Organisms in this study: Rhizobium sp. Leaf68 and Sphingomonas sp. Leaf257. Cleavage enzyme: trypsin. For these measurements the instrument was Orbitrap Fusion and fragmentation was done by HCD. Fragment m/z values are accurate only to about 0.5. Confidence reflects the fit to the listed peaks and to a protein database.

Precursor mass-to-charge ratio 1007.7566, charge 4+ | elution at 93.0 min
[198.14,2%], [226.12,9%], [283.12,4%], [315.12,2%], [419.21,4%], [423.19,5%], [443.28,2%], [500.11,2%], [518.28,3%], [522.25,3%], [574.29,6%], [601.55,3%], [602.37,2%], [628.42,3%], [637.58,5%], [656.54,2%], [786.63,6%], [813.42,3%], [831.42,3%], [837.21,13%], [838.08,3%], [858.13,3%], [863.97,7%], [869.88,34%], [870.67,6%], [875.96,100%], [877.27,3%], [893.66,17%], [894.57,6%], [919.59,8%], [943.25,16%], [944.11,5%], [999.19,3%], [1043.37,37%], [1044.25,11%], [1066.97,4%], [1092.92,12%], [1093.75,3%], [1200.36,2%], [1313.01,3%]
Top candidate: TSDDVEALKNEAMPQGGTVAEVLTNNVATIGENQSLRR
ID confidence: good, 90%
Competing matches: none
Molecular formula: C166H279N51O63S | Matched intensity: 73% | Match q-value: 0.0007 | Protein: Elongation factor Ts (tsf, A0A7Y7QWZ3) | Position in protein: 103-140 | Precursor neutral mass: 4026.997 Da
Fragment matches:
y25³⁺ 875.96
y19²⁺ 1043.37
y25-H2O³⁺ or y25-NH3³⁺ 869.88
y16²⁺ 893.66
y17²⁺ or y27³⁺ 943.25
y15²⁺ or y24-H2O³⁺ 837.21
y20²⁺ 1092.92
y26³⁺ 919.59
y14²⁺ 786.63
b12²⁺ 637.58
b4 419.21
y25²⁺ 1313.01
b8 831.42
b5 518.28
b8-H2O 813.42
b5-H2O 500.11
y23²⁺ 1200.36